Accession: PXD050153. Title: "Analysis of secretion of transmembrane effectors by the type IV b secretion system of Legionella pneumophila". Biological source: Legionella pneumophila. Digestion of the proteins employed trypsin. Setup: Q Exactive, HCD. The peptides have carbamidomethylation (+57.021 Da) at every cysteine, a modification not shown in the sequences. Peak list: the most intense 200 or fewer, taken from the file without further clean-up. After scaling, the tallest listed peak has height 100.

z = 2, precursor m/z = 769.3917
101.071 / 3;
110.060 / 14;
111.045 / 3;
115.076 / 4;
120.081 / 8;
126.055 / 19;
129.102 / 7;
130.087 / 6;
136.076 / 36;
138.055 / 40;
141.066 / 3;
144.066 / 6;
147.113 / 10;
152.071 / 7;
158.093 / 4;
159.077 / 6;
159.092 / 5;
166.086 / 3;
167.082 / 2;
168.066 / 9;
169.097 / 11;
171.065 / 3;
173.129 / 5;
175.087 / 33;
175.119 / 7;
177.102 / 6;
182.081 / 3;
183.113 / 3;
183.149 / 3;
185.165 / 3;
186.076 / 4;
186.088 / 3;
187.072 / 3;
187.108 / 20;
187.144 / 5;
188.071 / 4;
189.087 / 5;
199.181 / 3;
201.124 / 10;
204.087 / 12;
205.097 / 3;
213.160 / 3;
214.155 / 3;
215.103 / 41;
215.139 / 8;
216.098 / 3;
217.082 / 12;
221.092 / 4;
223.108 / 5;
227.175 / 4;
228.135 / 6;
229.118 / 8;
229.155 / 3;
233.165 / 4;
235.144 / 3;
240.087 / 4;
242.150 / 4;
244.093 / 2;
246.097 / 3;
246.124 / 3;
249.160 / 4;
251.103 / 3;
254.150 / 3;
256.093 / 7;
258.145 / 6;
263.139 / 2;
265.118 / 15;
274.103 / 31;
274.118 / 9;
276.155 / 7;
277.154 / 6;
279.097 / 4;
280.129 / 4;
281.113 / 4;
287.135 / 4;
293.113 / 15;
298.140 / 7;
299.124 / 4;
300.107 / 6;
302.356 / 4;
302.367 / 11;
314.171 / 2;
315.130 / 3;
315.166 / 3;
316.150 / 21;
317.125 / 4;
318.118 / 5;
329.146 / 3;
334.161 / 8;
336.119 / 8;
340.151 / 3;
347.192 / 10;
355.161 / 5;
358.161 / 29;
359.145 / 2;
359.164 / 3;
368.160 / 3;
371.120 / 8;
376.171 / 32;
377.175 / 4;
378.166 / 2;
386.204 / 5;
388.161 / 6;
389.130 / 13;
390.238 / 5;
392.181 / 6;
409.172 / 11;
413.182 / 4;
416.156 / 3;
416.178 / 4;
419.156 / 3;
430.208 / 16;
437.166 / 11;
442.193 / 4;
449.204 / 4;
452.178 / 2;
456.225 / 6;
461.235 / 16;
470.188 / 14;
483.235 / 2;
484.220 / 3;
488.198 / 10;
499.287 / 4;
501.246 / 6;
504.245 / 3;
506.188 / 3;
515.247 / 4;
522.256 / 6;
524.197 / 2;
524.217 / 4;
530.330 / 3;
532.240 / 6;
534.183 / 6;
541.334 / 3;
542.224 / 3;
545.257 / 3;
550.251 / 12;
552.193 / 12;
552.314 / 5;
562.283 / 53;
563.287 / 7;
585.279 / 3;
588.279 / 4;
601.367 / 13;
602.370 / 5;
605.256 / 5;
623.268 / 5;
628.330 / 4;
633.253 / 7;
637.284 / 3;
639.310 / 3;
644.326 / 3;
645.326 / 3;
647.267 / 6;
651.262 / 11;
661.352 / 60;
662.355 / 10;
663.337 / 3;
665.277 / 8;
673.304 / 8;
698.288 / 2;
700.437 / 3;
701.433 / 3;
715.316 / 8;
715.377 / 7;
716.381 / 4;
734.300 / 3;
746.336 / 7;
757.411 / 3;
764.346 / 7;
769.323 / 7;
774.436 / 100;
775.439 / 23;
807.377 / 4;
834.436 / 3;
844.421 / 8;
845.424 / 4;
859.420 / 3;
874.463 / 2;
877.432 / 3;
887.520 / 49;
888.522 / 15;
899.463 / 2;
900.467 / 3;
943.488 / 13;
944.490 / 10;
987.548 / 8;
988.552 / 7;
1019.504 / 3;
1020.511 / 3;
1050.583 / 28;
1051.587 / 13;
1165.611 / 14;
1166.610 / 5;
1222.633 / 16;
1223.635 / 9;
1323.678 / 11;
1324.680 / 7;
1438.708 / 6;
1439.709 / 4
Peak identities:
129.102	y1-18
130.087	y1-17
136.076	imm. Y
141.066	internal TG-18
147.113	y1
158.093	internal NA-28
159.077	internal TG
173.129	internal VT-28
183.113	internal VT-18
185.165	internal IV-28
186.088	internal NA
187.108	a2
189.087	internal DT-28
199.181	internal II-28
201.124	internal VT
213.160	internal IV
215.103	b2
216.098	internal TN
217.082	internal DT
227.175	internal II
249.160	internal YI-28
251.103	internal DY-28
256.093	internal DTG-18
258.145	y2-18
274.103	internal DTG
276.155	y2
277.154	internal YI
279.097	internal DY
287.135	internal TNA
298.140	b3-18
315.130	internal NAE
315.166	internal VTN
316.150	b3
336.119	internal GDY
347.192	y3
355.161	b4-18
386.204	internal VTNA
389.130	internal DTGD
390.238	internal YII
392.181	internal DYI
416.178	internal TNAE
437.166	internal TGDY
449.204	internal GDYI
461.235	y4
470.188	b5-18
488.198	b5
545.257	y5-17
562.283	y5
563.287	y5 isotope
623.268	a6
633.253	b6-18
644.326	y6-17
651.262	b6
661.352	y6
662.355	y6 isotope
746.336	b7-18
757.411	y7-17
764.346	b7
774.436	y7
775.439	y7 isotope
859.420	b8-18
877.432	b8
887.520	y8
888.522	y8 isotope
1050.583	y9
1051.587	y9 isotope
1165.611	y10
1166.610	y10 isotope
1222.633	y11
1223.635	y11 isotope
1323.678	y12
1324.680	y12 isotope
1438.708	y13
1439.709	y13 isotope
Peptide: VDTGDYIIVTNAEK
Confidence in the match: very strong, 99%
Mods: none | Molecular formula: C67H108N16O25 | Intensity explained: 53% | Bond coverage: 13 of 13 | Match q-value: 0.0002 | Species: Legionella pneumophila | Observed mass: 1536.769 Da | Termini: one end was not made by the enzyme